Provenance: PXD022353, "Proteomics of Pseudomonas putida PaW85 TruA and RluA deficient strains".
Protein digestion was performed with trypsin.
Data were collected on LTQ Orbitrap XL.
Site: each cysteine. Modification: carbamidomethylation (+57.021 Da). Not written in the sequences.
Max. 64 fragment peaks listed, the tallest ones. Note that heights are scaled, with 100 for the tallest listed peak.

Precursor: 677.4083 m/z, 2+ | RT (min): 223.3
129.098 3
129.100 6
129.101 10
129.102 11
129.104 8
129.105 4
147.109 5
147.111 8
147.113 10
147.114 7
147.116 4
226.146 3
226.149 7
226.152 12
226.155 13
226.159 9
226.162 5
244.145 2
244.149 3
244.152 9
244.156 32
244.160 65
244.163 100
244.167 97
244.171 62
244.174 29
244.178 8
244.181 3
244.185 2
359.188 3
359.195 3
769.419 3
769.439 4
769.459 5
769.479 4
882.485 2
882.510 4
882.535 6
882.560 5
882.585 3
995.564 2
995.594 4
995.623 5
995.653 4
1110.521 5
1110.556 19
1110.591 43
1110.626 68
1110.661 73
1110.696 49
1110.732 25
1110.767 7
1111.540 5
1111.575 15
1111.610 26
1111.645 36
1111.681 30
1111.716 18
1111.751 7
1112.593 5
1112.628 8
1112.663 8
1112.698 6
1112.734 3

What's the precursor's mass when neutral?
1352.802 Da = 2 × (m/z − 1.00728).

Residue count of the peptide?
It contains 12 residues.

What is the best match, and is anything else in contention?
SLRDIIAILDPK 0.99

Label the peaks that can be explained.
ion	m/z
y1 +K	147.113
y2 +P	244.167
y3 +D	359.195
y7	769.479
y8 +I	882.560
b7	769.459
b8 +I	882.535
b9 +L	995.623
b10 +D	1110.661
y1-H2O	129.102
y2-H2O	226.155

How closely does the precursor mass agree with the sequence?
The error is -0.5 ppm relative to the theoretical m/z of 677.4087.

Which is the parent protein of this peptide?
H-NS family protein MvaT (PP_3765, Q88GF9), residues 50 to 61.

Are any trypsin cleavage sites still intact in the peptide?
Yes, 1; the enzyme did not cut after R3.

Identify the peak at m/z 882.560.
m/z 882.560, ion y8, the last 8 residues (IIAILDPK), charge 1+.